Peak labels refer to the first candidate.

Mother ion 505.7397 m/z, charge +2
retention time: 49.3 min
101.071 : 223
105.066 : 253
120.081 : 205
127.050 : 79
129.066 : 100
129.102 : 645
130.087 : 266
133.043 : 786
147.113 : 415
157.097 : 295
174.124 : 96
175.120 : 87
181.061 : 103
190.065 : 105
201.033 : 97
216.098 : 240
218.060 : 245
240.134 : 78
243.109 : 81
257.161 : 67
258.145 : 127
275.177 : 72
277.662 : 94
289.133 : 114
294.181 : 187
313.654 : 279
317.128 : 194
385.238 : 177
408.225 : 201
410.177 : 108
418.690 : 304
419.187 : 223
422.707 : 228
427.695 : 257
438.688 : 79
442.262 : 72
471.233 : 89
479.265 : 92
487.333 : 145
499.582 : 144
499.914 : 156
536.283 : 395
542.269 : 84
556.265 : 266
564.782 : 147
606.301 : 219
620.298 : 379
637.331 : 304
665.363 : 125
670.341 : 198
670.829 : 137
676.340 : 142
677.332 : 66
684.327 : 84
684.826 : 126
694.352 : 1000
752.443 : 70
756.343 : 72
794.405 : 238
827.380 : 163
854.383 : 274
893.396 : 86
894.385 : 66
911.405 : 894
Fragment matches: y1 +K (147.11), y2 +F (294.18), y3 +N (408.23), y4 +A (479.27), y5 +G (536.28), y6 +T (637.33), y7 +G (694.35), y8 +C(cam) (854.38), y8++ (427.70), y9 +G (911.41), b2 +VG (157.10), b3 +C(cam) (317.13), y1-NH3 (130.09), y7-H2O (676.34), y7-NH3 (677.33), y8-H2O++ (418.69), y8-NH3++ (419.19), y9-H2O (893.40), y9-NH3 (894.39), a2 (129.10), a3 (289.13), internal GA-CO (101.07), internal GA (129.07), internal GC(cam)-CO (190.07), internal GTG (216.10), internal GC(cam) (218.06), internal GAN (243.11), immonium F (120.08), immonium C(cam) (133.04)
Call: VGC(cam)GTGANFK (confidence 0.99)
Elemental formula: C42H67N13O14S | Mass error: -0.3 ppm | Explained intensity: 63% | Protein: Thiol S-methyltransferase TMT1A (TMT1A, Q9H8H3) | Precursor neutral mass: 1009.465 Da | Order taken from the database: none

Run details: Sample: Homo sapiens. Peptide fragmentation: HCD.